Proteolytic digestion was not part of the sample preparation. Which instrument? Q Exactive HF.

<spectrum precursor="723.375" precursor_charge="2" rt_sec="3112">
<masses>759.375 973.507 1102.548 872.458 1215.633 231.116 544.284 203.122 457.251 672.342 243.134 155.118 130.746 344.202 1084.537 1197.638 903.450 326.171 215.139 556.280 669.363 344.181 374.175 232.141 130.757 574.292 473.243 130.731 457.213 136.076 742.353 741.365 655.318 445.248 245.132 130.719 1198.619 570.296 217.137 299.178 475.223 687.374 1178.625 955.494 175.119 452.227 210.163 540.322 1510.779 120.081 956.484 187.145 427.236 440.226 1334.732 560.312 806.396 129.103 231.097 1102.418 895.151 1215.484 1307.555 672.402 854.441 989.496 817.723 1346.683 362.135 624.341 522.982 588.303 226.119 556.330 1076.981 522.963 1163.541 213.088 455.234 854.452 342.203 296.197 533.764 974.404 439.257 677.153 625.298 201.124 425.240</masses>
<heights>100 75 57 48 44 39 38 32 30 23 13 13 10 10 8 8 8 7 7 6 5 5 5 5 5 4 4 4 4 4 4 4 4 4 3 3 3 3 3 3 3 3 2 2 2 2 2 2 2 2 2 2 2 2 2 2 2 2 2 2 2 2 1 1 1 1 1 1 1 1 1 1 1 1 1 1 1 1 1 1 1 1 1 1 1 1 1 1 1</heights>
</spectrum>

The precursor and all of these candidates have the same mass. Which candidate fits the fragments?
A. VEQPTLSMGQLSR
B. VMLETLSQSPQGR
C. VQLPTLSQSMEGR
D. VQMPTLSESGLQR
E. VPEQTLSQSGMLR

B, which is VMLETLSQSPQGR. Number of matched b and y ions: 3 for A, 17 for B, 3 for C, 5 for D and 3 for E.

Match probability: 99%
Ion assignments:
m/z 175.12: y1
m/z 232.14: y2
m/z 457.25: y4
m/z 544.28: y5
m/z 672.34: y6
m/z 759.38: y7
m/z 872.46: y8
m/z 973.51: y9
m/z 1102.55: y10
m/z 1215.63: y11
m/z 1346.68: y12
m/z 231.12: b2
m/z 344.20: b3
m/z 473.24: b4
m/z 574.29: b5
m/z 687.37: b6
m/z 989.50: b9
m/z 440.23: y4-NH3
m/z 655.32: y6-NH3
m/z 741.37: y7-H2O
m/z 742.35: y7-NH3
m/z 854.45: y8-H2O
m/z 955.49: y9-H2O
m/z 956.48: y9-NH3
m/z 1084.54: y10-H2O
m/z 455.23: b4-H2O
m/z 556.28: b5-H2O
m/z 669.36: b6-H2O
m/z 203.12: a2
m/z 445.25: a4
m/z 187.15: int. TL-CO
m/z 201.12: int. LS
m/z 213.09: int. ET-H2O
m/z 215.14: int. TL
m/z 217.14: int. ML-CO
m/z 226.12: int. PQ
m/z 231.10: int. ET
m/z 243.13: int. LE
m/z 245.13: int. ML
m/z 326.17: int. LET-H2O
m/z 344.18: int. LET
m/z 374.18: int. MLE
m/z 475.22: int. MLET